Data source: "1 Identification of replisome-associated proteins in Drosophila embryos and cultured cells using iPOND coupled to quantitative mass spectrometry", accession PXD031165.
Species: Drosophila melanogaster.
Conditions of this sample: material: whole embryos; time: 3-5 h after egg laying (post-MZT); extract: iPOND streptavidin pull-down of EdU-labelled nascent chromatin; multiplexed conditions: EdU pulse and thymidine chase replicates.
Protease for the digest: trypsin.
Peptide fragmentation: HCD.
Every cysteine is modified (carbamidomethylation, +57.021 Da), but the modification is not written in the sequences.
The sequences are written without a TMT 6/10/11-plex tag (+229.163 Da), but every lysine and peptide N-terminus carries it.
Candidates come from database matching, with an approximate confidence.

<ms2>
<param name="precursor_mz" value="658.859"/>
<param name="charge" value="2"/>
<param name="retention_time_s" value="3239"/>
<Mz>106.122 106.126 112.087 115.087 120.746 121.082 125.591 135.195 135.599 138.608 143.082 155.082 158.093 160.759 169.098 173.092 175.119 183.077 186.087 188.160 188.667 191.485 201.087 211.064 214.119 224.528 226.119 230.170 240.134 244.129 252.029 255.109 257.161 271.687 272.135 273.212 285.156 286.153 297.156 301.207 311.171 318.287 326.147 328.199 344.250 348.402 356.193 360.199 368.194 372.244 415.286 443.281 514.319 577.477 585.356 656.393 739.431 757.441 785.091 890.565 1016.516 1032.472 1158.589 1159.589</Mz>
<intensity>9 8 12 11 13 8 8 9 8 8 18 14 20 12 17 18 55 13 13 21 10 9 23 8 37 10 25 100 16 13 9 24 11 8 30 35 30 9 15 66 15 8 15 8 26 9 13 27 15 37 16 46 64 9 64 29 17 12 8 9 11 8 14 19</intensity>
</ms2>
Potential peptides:
  AAAAAATAEANR, probability 99%
Monoisotopic mass: 1315.7047 Da; Intensity explained: 69%; Precursor neutral mass: 1315.703 Da
Ion assignments:
  175.12 y1
  360.20 y3
  1016.52 y11
  301.21 b1
  372.24 b2
  443.28 b3
  514.32 b4
  585.36 b5
  656.39 b6
  757.44 b7
  158.09 y1-NH3
  272.14 y2-NH3
  739.43 b7-H2O
  273.21 a1
  344.25 a2
  415.29 a3
  115.09 internal AA-CO
  143.08 internal AA
  155.08 internal AT-H2O
  173.09 internal AT
  183.08 internal AE-H2O
  186.09 internal AN
  201.09 internal AE
  214.12 internal AAA
  226.12 internal AAT-H2O
  244.13 internal AAT
  285.16 internal AAAA
  112.09 immonium R-NH3
  230.17 whole tag